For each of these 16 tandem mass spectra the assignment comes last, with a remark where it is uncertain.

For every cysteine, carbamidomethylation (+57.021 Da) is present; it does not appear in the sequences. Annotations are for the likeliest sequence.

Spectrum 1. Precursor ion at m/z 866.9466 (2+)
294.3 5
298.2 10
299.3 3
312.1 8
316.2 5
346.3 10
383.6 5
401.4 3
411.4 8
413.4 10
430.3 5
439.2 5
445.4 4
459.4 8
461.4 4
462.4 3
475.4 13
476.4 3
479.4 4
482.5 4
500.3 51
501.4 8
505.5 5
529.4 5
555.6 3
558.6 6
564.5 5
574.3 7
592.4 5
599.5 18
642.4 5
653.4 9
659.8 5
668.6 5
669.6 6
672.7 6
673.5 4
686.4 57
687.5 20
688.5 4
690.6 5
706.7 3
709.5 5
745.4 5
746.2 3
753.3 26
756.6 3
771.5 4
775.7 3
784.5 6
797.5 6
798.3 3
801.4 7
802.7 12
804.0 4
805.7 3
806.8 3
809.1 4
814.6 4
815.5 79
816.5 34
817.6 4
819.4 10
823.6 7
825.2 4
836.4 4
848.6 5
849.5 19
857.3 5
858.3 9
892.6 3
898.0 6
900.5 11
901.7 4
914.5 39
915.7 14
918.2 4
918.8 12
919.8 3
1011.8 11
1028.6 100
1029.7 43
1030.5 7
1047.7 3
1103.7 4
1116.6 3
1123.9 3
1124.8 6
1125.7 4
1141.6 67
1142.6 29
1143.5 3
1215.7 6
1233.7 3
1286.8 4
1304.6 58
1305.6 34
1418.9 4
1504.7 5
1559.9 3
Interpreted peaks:
294.3	y2-H2O
298.2	b3-H2O
312.1	y2
316.2	b3
401.4	a4
413.4	y3
500.3	y4
501.4	y4 M+1
574.3	b5-H2O
592.4	b5
599.5	y5
686.4	y6
687.5	y6 M+1
753.3	y13++
797.5	y7-H2O
801.4	b7-H2O
815.5	y7
816.5	y7 M+1
819.4	b7
858.3	parent-H2O++
900.5	b8-H2O
914.5	y8
915.7	y8 M+1
1028.6	y9
1029.7	y9 M+1
1116.6	b10-H2O
1141.6	y10
1142.6	y10 M+1
1215.7	b11-H2O
1233.7	b11
1304.6	y11
1305.6	y11 M+1
1504.7	y13
Hits:
* VESIYLNVESVSTHR: 99%

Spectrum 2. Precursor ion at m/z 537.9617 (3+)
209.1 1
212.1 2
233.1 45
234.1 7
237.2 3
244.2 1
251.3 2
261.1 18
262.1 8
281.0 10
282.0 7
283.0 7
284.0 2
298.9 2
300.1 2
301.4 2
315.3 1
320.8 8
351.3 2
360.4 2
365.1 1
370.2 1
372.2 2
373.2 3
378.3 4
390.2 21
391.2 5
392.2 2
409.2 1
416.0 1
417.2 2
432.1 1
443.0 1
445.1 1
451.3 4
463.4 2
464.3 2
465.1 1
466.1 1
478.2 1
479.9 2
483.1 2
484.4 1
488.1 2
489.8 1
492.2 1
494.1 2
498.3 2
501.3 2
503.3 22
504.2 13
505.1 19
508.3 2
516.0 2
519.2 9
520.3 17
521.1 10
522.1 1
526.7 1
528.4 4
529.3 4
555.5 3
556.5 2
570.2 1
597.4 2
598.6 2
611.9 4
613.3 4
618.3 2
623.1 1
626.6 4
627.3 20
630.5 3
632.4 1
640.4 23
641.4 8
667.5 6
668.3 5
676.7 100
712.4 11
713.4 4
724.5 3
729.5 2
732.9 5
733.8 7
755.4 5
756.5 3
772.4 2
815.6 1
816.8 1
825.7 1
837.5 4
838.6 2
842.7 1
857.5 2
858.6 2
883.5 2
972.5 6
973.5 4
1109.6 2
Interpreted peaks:
233.1	a2
261.1	b2
320.8	y5++
372.2	y3-H2O
373.2	y3-NH3
378.3	y6++
390.2	y3
391.2	y3 M+1
503.3	y4
555.5	b9++
611.9	b10++
613.3	b5-NH3
627.3	y10++
630.5	b5
640.4	y5
641.4	y5 M+1
676.7	y11++
712.4	b6-NH3
713.4	b6-NH3 M+1
732.9	y12++
755.4	y6
756.5	y6 M+1
857.5	b7
883.5	y7
972.5	b8
973.5	b8 M+1
Hits:
* FLVNRVQDHIQSR: 99%

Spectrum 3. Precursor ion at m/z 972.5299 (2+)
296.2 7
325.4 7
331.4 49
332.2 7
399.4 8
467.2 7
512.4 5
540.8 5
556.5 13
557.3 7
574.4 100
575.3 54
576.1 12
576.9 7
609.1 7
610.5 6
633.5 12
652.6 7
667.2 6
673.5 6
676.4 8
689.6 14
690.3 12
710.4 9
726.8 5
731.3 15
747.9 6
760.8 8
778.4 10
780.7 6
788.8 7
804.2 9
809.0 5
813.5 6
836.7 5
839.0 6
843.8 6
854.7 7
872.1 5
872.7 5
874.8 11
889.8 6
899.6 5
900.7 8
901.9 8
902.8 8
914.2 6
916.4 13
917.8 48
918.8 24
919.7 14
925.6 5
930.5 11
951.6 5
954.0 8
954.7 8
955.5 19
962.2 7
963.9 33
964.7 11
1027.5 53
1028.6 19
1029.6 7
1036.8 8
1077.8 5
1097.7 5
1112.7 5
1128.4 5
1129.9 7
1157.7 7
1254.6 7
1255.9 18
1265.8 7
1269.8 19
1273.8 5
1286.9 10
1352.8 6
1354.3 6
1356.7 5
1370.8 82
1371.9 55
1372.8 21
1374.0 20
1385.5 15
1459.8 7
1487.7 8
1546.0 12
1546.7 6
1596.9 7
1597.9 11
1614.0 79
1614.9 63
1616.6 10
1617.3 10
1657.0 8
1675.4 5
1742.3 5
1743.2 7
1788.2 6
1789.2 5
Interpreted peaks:
331.4	y3
399.4	b3
512.4	b4
574.4	y6
689.6	y7
889.8	a7
899.6	b7-H2O
900.7	b7-NH3
917.8	b7
918.8	b7 M+1
930.5	y9
963.9	parent-H2O++
1027.5	y10
1028.6	y10 M+1
1255.9	b10
1269.8	y12
1370.8	b11
1371.9	b11 M+1
1546.0	y14
1596.9	b14-NH3
1614.0	b14
1614.9	b14 M+1
1657.0	y15-H2O
1788.2	y16
1789.2	y16 M+1
Hits:
* RLEIYLEPLKDAGDGVR: 99%

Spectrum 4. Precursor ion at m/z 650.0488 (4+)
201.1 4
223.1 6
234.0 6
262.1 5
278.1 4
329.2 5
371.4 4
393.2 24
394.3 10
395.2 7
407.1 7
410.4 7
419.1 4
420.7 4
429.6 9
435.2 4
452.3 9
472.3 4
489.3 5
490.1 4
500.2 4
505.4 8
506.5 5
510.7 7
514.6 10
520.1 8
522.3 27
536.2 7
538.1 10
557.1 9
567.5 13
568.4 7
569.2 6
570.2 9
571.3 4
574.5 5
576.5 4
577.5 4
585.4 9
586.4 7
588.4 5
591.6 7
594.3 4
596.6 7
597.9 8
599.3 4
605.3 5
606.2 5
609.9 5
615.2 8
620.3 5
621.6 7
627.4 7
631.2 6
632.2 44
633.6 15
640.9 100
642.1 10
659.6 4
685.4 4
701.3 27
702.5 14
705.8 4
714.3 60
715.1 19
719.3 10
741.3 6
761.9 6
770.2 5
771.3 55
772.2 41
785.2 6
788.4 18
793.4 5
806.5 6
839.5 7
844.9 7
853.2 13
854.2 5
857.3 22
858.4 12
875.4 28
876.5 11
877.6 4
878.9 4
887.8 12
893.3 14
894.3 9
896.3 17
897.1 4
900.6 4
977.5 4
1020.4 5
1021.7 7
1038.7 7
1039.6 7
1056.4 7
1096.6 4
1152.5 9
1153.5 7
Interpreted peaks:
201.1	b2
393.2	y3
514.6	y12+++
522.3	y4
567.5	y9++ or b14-H2O+++
632.2	y10-H2O++ or y10-NH3++
640.9	y10++
701.3	b6-H2O
702.5	b6-H2O M+1
714.3	y11++
719.3	b6
771.3	y12++
788.4	b7-H2O
806.5	b7
853.2	y13++
875.4	b8-H2O
876.5	b8-H2O M+1
893.3	b8
894.3	b8 M+1
896.3	y14++
977.5	y8
1056.4	b9
1152.5	b10-H2O
1153.5	b10-H2O M+1
Hits:
* EAVKQYSSYNFFRPDNEEAM[+15.9949]R: 99%

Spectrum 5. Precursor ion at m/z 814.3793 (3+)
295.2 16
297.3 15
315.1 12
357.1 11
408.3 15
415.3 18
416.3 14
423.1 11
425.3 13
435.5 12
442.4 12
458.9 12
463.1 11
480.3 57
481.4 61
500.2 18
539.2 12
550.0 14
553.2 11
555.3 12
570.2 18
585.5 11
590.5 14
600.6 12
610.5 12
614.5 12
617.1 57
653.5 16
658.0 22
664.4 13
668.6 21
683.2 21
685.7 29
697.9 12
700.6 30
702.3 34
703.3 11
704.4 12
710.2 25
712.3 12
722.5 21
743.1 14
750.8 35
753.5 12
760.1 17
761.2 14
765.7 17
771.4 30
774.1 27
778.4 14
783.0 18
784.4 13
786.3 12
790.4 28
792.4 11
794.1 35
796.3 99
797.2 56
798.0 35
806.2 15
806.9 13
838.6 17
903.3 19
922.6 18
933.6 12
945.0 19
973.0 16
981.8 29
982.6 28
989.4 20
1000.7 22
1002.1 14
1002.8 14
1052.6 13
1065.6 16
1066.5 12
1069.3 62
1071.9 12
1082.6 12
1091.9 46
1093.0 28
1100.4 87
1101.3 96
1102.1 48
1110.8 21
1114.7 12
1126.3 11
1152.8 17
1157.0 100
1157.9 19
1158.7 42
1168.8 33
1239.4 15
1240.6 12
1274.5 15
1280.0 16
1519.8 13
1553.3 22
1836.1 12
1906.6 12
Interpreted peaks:
295.2	b3-H2O
425.3	b4-NH3
442.4	b4 or y7++
480.3	y3
550.0	b9++
555.3	b5
750.8	y13++
778.4	y6-H2O
796.3	y6
797.2	y6 M+1
981.8	b18++
1000.7	y17++
1100.4	y19++
1157.0	y20++
Hits:
* KIAELEEERSQGSTSNSDWM[+15.9949]K: 75%
* KIAELEEERSQGSTSNSDW[+15.9949]MK: 10%

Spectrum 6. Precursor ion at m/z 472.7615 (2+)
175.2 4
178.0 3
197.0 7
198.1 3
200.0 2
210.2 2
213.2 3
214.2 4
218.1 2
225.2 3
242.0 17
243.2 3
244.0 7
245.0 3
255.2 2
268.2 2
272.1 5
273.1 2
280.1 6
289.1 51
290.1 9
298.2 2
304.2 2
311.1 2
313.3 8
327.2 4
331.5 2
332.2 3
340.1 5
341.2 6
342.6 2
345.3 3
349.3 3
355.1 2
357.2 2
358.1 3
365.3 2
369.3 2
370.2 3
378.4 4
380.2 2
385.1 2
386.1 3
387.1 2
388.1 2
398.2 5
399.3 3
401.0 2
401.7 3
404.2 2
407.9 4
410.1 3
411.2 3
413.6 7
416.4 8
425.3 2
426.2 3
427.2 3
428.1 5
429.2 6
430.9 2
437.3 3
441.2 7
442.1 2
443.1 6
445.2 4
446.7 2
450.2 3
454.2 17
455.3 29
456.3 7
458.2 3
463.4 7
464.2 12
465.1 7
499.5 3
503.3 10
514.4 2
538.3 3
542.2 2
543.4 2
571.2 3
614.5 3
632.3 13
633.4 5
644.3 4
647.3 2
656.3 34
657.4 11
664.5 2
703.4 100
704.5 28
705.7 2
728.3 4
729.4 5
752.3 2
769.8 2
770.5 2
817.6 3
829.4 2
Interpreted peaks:
175.2	y1
214.2	a2
225.2	b2-NH3
242.0	b2
289.1	y2
313.3	b3
404.2	y3
416.4	y7++
503.3	y4
632.3	y5
633.4	y5 M+1
656.3	b6
657.4	b6 M+1
703.4	y6
704.5	y6 M+1
770.5	b7
Hits:
* LKAEVDNR: 99%

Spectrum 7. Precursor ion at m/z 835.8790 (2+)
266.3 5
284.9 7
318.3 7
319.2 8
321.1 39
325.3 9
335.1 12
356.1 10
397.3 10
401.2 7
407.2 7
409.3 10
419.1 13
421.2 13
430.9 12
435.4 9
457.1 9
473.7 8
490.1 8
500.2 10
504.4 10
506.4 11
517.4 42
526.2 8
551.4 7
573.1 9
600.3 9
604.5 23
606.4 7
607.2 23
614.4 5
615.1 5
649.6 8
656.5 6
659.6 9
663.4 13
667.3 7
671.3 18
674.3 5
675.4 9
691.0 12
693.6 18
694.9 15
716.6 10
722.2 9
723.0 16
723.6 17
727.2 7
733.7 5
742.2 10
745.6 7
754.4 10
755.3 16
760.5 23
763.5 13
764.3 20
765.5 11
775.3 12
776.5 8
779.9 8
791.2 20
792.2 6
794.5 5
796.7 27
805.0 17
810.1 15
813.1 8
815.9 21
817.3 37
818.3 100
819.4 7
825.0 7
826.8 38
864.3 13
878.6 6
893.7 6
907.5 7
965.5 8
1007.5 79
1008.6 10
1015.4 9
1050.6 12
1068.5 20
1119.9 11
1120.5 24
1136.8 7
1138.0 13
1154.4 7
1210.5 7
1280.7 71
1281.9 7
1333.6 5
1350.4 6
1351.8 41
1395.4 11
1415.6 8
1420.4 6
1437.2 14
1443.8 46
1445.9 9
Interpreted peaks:
321.1	y3
504.4	y9++
517.4	y5
551.4	b4
604.5	y6
764.3	y7
775.3	b6-H2O
826.8	parent-H2O++
878.6	y8
907.5	b7
1007.5	y9
1008.6	y9 M+1
1120.5	y10
1154.4	b9
1280.7	y11
1281.9	y11 M+1
1333.6	b11-NH3
1443.8	y12
Hits:
* NIYCLENCSPVSSK: 99%

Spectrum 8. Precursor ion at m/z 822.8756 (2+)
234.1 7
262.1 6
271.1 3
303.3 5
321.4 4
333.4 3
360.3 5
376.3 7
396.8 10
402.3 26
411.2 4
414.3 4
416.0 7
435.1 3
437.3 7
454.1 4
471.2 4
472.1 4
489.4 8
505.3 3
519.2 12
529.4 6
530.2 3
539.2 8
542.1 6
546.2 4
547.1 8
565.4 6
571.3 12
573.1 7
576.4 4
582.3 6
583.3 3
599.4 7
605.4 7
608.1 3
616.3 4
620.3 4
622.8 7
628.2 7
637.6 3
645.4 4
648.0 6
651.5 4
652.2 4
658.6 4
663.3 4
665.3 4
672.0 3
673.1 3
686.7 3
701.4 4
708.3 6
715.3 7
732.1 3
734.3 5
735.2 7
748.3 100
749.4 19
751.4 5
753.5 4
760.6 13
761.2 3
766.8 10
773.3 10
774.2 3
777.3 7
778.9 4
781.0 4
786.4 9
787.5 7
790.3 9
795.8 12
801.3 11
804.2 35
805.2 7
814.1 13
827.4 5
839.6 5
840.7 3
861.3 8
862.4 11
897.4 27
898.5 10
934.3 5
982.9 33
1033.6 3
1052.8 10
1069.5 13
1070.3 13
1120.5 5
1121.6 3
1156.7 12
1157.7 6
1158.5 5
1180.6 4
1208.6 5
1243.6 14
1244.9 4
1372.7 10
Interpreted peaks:
262.1	y2
402.3	b4
471.2	b5-H2O
489.4	b5
576.4	b6
645.4	b7-H2O
651.5	y6
663.3	b7
748.3	y7
749.4	y7 M+1
814.1	parent-H2O++
897.4	b9
898.5	b9 M+1
982.9	y9
1069.5	y10
1156.7	y11
1157.7	y11 M+1
1243.6	y12
1372.7	y13
Hits:
* SGKESSSYAPSNSTSR: 99%

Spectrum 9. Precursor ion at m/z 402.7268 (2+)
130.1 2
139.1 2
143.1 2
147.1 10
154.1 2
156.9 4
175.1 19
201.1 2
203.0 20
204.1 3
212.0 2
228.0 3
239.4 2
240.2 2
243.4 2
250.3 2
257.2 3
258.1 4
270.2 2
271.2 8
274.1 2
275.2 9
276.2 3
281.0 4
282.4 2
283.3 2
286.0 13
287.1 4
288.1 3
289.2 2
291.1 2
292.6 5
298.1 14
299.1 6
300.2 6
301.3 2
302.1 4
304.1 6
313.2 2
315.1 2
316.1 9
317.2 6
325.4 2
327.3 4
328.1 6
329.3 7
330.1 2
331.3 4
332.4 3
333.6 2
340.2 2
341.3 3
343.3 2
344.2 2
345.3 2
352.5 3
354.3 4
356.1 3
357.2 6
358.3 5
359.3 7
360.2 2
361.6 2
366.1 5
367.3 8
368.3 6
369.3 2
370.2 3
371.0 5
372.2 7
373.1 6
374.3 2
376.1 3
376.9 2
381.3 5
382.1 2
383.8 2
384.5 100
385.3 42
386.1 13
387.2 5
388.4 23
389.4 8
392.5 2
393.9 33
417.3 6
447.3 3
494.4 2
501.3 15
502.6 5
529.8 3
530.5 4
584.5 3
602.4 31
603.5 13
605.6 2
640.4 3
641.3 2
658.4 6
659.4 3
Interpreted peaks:
147.1	y1
175.1	a2
203.0	b2
257.2	y2-H2O
275.2	y2
286.0	b3-H2O
304.1	b3
388.4	y3
389.4	y3 M+1
393.9	parent-H2O++
501.3	y4
602.4	y5
603.5	y5 M+1
658.4	b6
659.4	b6 M+1
Hits:
* DSTILQK: 98%

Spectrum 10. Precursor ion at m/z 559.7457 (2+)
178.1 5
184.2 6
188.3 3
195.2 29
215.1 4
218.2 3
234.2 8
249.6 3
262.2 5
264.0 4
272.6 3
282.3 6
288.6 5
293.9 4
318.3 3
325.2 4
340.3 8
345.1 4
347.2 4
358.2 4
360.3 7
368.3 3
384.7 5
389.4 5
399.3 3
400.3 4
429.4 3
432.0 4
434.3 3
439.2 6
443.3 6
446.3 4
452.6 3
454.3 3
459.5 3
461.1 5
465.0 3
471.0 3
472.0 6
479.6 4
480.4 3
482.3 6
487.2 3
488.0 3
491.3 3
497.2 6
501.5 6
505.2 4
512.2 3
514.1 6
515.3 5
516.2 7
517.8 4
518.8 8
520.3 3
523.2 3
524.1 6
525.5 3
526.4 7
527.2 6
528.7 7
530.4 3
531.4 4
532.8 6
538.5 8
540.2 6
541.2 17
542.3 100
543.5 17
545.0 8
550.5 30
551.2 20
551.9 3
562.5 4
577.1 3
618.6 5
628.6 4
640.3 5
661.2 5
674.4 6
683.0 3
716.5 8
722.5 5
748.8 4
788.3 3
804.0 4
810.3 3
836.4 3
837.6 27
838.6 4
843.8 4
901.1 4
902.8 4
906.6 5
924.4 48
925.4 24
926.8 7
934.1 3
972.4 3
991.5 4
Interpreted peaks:
195.2	b2
282.3	b3
526.4	b5
550.5	parent-H2O++
640.3	b6
722.5	y6
837.6	y7
838.6	y7 M+1
906.6	y8-H2O
924.4	y8
925.4	y8 M+1
972.4	b9
Hits:
* GHSDENFNAK: 99%

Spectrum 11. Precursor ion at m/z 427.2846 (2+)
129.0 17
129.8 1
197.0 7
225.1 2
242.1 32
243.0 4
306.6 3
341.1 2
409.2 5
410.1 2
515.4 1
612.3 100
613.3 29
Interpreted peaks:
225.1	b2-NH3
242.1	b2
306.6	y5++
612.3	y5
613.3	y5 M+1
Hits:
* LKPVLQR: 90%

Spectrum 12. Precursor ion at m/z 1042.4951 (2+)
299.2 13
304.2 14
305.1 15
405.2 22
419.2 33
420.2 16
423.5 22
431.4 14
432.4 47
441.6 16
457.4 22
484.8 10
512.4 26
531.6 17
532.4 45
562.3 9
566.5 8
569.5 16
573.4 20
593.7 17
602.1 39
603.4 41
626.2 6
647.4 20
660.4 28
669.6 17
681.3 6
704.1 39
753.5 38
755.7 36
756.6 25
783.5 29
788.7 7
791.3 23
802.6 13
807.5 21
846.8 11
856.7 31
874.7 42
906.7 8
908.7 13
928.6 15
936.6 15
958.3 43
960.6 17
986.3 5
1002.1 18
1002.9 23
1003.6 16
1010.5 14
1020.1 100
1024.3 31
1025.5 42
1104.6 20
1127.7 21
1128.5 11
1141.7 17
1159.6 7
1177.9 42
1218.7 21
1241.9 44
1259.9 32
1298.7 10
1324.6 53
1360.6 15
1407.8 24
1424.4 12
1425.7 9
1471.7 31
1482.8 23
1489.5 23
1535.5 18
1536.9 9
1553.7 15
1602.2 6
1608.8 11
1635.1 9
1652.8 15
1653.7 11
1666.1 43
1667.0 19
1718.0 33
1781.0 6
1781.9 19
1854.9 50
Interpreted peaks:
299.2	b3-H2O
304.2	y2
419.2	y3
432.4	b4
532.4	y4
603.4	y5
660.4	b6
874.7	y8
1159.6	y11-NH3
1553.7	y14
1652.8	y15
1653.7	y15 M+1
1781.0	b17
1854.9	y17
Hits:
* KTSDVETM[+15.9949]SSQSALALDER: 99%

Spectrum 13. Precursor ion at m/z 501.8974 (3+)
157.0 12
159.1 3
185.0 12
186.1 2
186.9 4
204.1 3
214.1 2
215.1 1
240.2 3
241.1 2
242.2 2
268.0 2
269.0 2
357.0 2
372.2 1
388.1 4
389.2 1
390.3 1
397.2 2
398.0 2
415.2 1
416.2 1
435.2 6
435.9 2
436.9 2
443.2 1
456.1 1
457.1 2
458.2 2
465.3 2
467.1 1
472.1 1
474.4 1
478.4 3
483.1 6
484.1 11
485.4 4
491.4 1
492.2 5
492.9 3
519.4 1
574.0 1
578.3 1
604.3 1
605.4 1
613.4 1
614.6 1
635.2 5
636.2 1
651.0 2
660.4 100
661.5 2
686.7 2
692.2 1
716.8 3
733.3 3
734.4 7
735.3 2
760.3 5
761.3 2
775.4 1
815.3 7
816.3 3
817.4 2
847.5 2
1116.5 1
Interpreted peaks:
157.0	a2
185.0	b2
204.1	y2
435.2	y7++
478.4	y12+++
484.1	y8-NH3++ or y8-H2O++
492.2	a5
492.9	y8++
635.2	b6
636.2	b6 M+1
660.4	y11++
716.8	y12++
Hits:
* ALGDYDYKCVDGK: 99%

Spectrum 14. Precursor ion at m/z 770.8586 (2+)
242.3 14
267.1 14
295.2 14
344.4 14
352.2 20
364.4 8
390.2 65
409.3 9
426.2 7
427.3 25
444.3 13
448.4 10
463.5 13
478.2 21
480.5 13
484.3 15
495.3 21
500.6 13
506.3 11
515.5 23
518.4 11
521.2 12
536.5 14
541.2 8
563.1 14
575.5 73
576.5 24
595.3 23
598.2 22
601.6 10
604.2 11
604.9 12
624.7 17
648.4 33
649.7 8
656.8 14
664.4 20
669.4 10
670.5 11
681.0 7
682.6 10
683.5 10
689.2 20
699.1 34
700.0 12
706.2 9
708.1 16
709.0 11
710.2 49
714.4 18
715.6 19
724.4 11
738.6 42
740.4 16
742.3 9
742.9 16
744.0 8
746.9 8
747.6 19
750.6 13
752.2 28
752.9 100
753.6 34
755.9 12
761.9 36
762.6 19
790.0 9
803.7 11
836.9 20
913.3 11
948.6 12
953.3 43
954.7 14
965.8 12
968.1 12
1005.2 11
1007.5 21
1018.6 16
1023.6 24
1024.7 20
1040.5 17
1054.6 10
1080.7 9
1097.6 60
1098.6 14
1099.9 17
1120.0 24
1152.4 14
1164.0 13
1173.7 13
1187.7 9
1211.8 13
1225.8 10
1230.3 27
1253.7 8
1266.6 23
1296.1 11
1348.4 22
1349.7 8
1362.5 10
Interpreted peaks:
390.2	y3
426.2	b6-H2O
427.3	b6-NH3
444.3	b6
484.3	b7-NH3
518.4	y4
575.5	y5
576.5	y5 M+1
670.5	y13++
699.1	y14++
738.6	y6
761.9	parent-H2O++
948.6	b11-H2O
953.3	y8
1023.6	b12
1024.7	b12 M+1
1040.5	y9
1097.6	y10
1098.6	y10 M+1
1225.8	y11
1349.7	b15-NH3
Hits:
* GSGGGQGSTNYGKSQR: 99%

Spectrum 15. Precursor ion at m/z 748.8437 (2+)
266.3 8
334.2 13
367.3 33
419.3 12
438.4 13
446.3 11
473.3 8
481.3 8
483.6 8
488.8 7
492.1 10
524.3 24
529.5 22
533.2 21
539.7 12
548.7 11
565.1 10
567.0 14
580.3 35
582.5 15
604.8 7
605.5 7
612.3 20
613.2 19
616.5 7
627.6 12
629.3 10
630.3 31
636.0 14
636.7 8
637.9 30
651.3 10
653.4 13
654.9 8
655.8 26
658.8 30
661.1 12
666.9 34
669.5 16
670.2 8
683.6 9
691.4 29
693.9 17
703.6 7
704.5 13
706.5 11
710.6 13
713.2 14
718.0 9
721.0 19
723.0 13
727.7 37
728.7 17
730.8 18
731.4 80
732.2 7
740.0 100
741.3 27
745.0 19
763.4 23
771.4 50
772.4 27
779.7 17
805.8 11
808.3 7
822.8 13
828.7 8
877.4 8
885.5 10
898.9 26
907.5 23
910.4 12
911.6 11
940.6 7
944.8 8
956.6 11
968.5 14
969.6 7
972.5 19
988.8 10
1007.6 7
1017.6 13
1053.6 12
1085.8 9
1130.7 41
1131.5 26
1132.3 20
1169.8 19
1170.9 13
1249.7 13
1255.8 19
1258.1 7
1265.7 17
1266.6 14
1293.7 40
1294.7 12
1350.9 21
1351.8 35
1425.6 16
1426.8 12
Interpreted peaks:
367.3	y3
481.3	y4
529.5	b6
582.5	y5
669.5	y6
740.0	parent-H2O++
771.4	b9
772.4	b9 M+1
828.7	b10
968.5	y10
969.6	y10 M+1
1007.6	y11-H2O
1130.7	b13
1169.8	y13
1170.9	y13 M+1
1293.7	b14
1294.7	b14 M+1
1350.9	b15
Hits:
* GNRGSGGGQGSTNYGK: 99%

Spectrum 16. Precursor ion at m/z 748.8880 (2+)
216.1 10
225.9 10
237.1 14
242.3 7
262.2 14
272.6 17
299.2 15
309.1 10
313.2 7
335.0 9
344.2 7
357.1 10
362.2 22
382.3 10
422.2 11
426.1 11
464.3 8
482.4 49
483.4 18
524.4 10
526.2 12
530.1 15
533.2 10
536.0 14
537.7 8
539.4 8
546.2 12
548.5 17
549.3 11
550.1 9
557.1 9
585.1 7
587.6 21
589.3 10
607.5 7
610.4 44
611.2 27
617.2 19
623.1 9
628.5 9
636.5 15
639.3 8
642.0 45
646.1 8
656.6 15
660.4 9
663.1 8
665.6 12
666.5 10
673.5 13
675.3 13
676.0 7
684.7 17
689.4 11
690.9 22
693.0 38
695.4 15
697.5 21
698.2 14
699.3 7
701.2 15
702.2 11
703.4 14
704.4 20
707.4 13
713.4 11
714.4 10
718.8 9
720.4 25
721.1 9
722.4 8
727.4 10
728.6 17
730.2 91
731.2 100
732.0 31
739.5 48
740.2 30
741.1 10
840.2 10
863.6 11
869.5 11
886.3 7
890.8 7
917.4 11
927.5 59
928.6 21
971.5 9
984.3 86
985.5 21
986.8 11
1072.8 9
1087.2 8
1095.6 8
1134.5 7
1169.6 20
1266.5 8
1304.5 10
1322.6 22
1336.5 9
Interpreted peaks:
262.2	y2
464.3	y8++ or y4-H2O
482.4	y4
483.4	y4 M+1
557.1	y10++
610.4	y5
639.3	b7-H2O
642.0	y12++
739.5	y6
740.2	parent-H2O++
869.5	b9-H2O
927.5	y8
928.6	y8 M+1
984.3	y9
985.5	y9 M+1
1072.8	b11
1095.6	y10-NH3
1169.6	y11
1322.6	b13
Hits:
* ITIGQGSTEKGYSR: 99%

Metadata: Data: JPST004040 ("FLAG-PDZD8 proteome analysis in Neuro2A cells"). Origin (species): Mus musculus. Digestion enzyme: trypsin. The instrument in this experiment was LTQ Orbitrap. The fragment scans are low resolution (about ±0.5 m/z).